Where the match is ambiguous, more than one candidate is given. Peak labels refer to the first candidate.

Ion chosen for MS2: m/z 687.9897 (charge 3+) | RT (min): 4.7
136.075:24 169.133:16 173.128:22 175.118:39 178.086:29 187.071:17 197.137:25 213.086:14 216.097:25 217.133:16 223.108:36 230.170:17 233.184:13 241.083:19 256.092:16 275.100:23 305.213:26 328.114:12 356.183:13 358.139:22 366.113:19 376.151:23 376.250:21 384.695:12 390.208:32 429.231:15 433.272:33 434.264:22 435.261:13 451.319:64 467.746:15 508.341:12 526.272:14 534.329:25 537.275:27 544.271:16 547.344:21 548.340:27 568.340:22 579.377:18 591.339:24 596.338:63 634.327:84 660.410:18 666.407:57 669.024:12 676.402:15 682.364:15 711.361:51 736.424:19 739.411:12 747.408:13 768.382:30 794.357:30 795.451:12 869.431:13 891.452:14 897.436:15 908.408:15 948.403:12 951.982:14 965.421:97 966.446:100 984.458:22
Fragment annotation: 175.118 = y1 +R; 390.208 = y3 +SQ; 537.275 = y4 +F; 634.327 = y5 +P; 794.357 = y6 +C[Carbamidomethyl]; 908.408 = y7 +N; 965.421 = y8 +G; 376.250 = b1 +[TMTpro]-A; 433.272 = b2 +G; 596.338 = b3 +Y; 711.361 = b4 +D; 768.382 = b5 +G; 984.458 = b7 +ES; 948.403 = y8-NH3; 966.446 = b7-H2O; 568.340 = a3; 187.071 = internal GE; 216.097 = internal SQ; 136.075 = imm. Y; 305.213 = cleaved tag
Proposed peptide: [TMTpro]-AGYDGESIGNC[Carbamidomethyl]PFSQR
Confidence in the match: 0.99
Elemental formula: C81[13C]7H133N23[15N]2O30S
Calculated mass: 2060.9546 Da
Bonds covered: 13 of 15
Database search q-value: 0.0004
Source protein: Chloride intracellular channel protein 6 (CLIC6, Q96NY7)
Residues: 477-492
Organism: Homo sapiens
Neutral mass: 2060.947 Da

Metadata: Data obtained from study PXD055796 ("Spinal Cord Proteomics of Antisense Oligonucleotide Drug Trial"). Organism(s): Homo sapiens. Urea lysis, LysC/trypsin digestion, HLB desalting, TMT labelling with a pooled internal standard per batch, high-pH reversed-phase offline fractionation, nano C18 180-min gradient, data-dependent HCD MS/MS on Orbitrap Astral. The peptides result from digestion with trypsin. MS instrument: Orbitrap Astral | fragmentation: HCD.